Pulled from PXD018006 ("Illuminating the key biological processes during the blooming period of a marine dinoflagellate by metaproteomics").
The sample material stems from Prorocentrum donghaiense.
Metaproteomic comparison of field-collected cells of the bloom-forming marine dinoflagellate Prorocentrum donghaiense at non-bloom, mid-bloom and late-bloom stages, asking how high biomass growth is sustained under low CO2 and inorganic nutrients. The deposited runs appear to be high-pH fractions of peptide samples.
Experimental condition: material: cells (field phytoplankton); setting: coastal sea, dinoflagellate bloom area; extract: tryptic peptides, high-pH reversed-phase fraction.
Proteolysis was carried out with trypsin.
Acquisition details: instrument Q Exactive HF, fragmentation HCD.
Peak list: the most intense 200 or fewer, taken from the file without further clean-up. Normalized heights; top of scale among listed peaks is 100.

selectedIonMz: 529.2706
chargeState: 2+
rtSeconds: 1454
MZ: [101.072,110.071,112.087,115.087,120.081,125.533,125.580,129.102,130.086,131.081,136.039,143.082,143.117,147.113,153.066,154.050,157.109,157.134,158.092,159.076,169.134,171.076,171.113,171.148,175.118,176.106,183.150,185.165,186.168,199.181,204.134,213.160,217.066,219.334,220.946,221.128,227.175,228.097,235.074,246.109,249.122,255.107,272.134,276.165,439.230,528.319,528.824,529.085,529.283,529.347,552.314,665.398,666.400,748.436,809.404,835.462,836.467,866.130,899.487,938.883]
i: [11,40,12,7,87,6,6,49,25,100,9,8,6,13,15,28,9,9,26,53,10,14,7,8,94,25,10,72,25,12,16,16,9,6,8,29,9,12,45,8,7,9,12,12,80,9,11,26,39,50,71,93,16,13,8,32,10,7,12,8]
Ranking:
#1 SASM[+15.9949]LIYTR - almost certain
Modified residues: oxidation on M4; Elemental formula: C45H76N12O15S; Monoisotopic mass: 1056.5274 Da; Matched intensity: 48%; Cleavages seen: 7 of 8; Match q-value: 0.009; Neutral mass: 1056.527 Da; Residues whose order the peaks leave open: S1-A2
Peaks accounted for:
  112.09 imm. R-NH3
  131.08 a2
  157.11 y1-H2O
  158.09 y1-NH3
  159.08 b2
  175.12 y1
  199.18 internal-LI-CO
  217.07 internal-SM[+15.9949]-H2O
  227.18 internal-LI
  228.10 b3-H2O
  235.07 internal-SM[+15.9949]
  246.11 b3
  276.17 y2
  439.23 y3
  552.31 y4
  665.40 y5
  666.40 y5 isotope
  748.44 y6-CH4SO
  835.46 y7-CH4SO
  836.47 y7-CH4SO isotope